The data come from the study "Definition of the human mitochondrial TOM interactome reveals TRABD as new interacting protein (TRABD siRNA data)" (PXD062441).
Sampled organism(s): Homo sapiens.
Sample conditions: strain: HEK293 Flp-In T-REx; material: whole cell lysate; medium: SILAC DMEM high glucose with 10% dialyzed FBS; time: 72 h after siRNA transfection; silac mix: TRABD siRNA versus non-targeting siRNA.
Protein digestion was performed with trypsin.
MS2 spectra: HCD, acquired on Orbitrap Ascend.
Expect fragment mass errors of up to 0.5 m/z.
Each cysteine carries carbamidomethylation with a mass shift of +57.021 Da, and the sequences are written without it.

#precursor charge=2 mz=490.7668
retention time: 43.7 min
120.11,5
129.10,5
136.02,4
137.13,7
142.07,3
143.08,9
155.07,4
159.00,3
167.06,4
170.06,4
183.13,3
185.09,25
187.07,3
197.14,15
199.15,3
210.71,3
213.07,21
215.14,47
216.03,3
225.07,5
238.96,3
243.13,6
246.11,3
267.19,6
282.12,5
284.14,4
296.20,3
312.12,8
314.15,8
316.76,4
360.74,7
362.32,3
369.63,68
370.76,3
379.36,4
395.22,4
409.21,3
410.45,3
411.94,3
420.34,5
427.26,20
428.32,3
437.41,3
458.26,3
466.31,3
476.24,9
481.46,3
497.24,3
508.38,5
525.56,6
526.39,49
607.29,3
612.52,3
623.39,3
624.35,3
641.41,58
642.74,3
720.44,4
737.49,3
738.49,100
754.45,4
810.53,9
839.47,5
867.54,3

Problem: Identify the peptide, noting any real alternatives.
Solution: ELPDVLER(+10.01)
Chance of being right: 99%
Alternative assignments: none

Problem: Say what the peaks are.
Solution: {"185.09": "y1", "215.14": "a2", "225.07": "b2-H2O", "243.13": "b2", "296.20": "y2-H2O", "312.12": "a3", "314.15": "y2", "369.63": "y6++", "409.21": "y3-H2O", "427.26": "y3", "428.32": "y3 13C", "508.38": "y4-H2O", "526.39": "y4", "623.39": "y5-H2O", "641.41": "y5", "720.44": "y6-H2O", "738.49": "y6"}

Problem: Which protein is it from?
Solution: Prolyl endopeptidase (PREP, P48147), residues 163 to 170.

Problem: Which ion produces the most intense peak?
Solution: The ion observed at m/z 738.49 is y6. It represents the last 6 residues (PDVLER), charge 1+.

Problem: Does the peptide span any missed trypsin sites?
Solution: Zero.

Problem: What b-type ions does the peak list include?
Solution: b2.